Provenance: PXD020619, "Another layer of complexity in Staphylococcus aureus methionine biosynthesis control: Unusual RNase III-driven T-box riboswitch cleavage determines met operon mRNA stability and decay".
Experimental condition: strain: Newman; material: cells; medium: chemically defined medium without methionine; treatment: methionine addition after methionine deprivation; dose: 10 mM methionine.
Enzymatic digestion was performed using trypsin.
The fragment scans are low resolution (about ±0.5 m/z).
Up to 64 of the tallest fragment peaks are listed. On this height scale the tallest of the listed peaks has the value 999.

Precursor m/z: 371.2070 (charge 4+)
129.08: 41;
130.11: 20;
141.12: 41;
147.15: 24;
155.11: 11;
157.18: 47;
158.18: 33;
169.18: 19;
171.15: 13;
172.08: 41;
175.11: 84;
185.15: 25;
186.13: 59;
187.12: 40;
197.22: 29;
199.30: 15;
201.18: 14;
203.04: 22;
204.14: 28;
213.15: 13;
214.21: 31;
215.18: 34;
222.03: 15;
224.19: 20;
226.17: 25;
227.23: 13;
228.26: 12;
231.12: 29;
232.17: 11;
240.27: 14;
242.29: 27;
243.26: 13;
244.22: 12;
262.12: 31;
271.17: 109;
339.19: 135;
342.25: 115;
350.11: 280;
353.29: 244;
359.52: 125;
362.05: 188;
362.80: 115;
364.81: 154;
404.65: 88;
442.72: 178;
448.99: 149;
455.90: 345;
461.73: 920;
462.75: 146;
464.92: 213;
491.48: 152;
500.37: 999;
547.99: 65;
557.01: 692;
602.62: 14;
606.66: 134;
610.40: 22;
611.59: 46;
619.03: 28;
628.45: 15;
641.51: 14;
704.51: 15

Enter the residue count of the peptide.
Peptide length = 15 residues.

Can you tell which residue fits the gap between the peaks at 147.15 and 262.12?
A gap of 114.97 fits aspartate (D), residue mass 115.03.

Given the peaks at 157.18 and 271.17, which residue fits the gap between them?
Here the gap is 113.99, a match for asparagine (N) with its residue mass of 114.04.

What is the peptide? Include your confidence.
  VGNVLASHGLSKGDK [high, 99%]

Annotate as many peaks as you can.
147.15: y1, 262.12: y2, 464.92: y9++, 500.37: y10++, 557.01: y11++, 606.66: y12++, 404.65: y12+++, 442.72: y13+++, 461.73: y14+++, 157.18: b2, 271.17: b3, 491.48: y10-H2O++, 342.25: a4, 455.90: y9-H2O++ or y14-H2O+++

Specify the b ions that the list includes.
b2 and b3.

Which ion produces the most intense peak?
The ion observed at m/z 500.37 is y10++. It represents the last 10 residues (ASHGLSKGDK), charge 2+.